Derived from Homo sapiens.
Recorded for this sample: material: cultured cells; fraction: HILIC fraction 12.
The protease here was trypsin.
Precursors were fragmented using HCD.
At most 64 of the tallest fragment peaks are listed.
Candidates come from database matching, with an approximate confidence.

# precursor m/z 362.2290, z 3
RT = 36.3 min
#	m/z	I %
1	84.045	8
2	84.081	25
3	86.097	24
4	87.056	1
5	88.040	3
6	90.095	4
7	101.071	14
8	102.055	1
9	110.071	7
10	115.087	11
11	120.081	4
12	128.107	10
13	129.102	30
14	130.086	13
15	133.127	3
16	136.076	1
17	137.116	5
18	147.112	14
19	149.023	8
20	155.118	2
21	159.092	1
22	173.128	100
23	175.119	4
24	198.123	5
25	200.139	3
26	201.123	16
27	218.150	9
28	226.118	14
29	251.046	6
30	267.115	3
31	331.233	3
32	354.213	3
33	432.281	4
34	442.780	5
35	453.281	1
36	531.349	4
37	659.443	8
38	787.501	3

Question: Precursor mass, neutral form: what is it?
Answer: 1083.665 Da. Working: subtract the proton mass 1.00728 from the m/z, then multiply by 3.

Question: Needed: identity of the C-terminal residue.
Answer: It is lysine (K).

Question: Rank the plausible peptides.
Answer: TVPQKVTIAK [99%]

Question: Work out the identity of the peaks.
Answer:
84.045 imm(Q-NH3)
84.081 imm(K-NH3)
86.097 imm(L/I)
101.071 imm(Q)
129.102 y1-H2O
130.086 y1-NH3
147.112 y1
173.128 a2
198.123 internal PQ-CO
200.139 y2-H2O
201.123 b2
218.150 y2
226.118 internal PQ
331.233 y3
354.213 internal PQK
432.281 y4
442.780 y8(2+)
453.281 internal VPQK
531.349 y5
659.443 y6
787.501 y7

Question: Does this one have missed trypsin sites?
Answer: Number missed: 1, directly after K5.

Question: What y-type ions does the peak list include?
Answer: y1, y2, y3, y4, y5, y6, y7 and y8.

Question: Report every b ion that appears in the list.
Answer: b2.